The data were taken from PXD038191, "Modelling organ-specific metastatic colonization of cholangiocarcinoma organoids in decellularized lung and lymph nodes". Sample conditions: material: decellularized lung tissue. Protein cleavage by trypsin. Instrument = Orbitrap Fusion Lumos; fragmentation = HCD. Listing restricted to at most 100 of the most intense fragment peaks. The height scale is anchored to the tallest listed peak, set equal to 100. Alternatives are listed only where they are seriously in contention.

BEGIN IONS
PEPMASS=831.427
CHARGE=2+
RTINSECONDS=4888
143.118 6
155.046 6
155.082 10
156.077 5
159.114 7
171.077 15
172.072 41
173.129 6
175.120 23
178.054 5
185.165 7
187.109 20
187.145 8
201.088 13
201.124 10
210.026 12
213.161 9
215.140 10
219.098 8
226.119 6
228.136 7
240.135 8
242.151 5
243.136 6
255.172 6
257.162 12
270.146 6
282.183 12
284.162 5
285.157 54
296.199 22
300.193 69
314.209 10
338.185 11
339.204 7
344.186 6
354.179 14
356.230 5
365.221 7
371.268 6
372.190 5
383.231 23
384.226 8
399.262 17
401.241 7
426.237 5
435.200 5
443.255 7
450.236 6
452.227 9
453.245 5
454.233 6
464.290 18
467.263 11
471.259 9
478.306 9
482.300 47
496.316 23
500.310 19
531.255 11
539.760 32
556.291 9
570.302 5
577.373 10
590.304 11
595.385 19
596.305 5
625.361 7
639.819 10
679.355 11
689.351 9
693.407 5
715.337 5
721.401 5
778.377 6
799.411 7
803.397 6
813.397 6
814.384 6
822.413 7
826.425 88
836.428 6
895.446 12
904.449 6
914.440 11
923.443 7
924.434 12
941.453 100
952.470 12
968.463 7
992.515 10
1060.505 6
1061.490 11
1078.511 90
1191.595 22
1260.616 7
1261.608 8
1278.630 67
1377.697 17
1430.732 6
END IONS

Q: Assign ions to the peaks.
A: [(155.046, "b2-NH3+"), (159.114, "VS-CO internal"), (172.072, "b2+"), (173.129, "SI-CO internal"), (175.120, "y1+"), (185.165, "LV-CO internal"), (187.109, "VS internal"), (201.124, "SI internal"), (213.161, "LV internal"), (228.136, "NL internal"), (257.162, "a3+"), (282.183, "LVS-H2O internal"), (285.157, "b3+"), (300.193, "LVS internal"), (338.185, "y2+"), (356.230, "a4+"), (384.226, "b4+"), (435.200, "y3-NH3+"), (452.227, "y3+"), (453.245, "b5-H2O+"), (454.233, "b5-NH3+"), (471.259, "b5+"), (539.760, "y8++"), (596.305, "y9++"), (639.819, "y10++"), (679.355, "y5+"), (689.351, "y11++"), (693.407, "a7+"), (721.401, "b7+"), (826.425, "y6+"), (836.428, "b8+"), (924.434, "y7-NH3+"), (941.453, "y7+"), (1061.490, "y8-NH3+"), (1078.511, "y8+"), (1191.595, "y9+"), (1260.616, "y10-H2O+"), (1261.608, "y10-NH3+"), (1278.630, "y10+"), (1377.697, "y11+")]

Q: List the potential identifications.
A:
* GNLVSIHN[Deamidated]FNINYR - 99%

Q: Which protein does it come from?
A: Bone marrow proteoglycan (PRG2, P13727), residues 131 to 144.

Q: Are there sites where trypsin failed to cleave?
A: There are none.

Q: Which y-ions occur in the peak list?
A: y1, y2, y3, y5, y6, y7, y8, y9, y10 and y11.